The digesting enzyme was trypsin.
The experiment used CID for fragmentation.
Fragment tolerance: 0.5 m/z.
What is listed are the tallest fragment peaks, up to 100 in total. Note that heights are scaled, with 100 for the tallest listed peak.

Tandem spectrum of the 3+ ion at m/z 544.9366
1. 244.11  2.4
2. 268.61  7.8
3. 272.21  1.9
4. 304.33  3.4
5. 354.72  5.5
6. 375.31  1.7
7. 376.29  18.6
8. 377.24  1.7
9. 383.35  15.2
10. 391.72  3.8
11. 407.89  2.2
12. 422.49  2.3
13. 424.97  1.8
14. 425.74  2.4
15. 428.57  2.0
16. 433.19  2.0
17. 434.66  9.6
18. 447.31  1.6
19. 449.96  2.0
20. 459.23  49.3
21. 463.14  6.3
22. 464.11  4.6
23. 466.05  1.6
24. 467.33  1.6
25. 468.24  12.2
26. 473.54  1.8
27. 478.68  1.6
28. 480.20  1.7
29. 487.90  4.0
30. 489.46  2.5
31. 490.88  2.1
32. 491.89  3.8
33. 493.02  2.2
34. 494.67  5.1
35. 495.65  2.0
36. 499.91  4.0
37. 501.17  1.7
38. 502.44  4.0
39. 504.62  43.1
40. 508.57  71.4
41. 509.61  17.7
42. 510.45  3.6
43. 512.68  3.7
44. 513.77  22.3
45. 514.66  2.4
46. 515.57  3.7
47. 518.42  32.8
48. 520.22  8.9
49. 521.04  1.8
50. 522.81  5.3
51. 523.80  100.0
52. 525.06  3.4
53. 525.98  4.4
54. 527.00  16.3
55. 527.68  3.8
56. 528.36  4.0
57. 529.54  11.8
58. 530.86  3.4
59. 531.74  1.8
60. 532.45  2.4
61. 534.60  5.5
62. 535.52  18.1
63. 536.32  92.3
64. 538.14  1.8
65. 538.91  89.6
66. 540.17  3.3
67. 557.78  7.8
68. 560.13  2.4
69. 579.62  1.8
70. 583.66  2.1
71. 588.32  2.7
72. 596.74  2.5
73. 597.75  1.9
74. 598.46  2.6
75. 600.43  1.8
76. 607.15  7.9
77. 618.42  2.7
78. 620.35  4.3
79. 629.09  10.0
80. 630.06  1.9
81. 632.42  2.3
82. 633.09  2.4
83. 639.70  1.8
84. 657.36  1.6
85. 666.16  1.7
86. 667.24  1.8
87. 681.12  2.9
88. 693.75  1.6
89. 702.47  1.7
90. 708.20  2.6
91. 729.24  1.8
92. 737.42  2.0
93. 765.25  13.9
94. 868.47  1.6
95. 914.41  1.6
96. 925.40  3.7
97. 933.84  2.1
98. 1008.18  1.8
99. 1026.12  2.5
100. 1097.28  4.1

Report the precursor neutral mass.
With 1.00728 as the proton mass, (m/z − 1.00728) × 3 = 1631.788 Da.

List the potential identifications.
[+229.1629]-EC[+57.0215]FVC[+57.0215]TAC[+57.0215]K[+229.1629]
Conf.: almost certain
Also possible: nothing close

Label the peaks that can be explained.
376.29 [y1], 536.32 [y2], 607.15 [y3], 708.20 [y4], 354.72 [y4^2+], 434.66 [y5^2+], 557.78 [y7^2+], 765.25 [b4], 383.35 [b4^2+], 925.40 [b5], 513.77 [b6^2+], 518.42 [y2-H2O], 504.62 [b6-H2O^2+], 629.09 [b8^2+ or y8-H2O^2+], 538.91 [parent-H2O^3+], 377.24 [y1 isotope]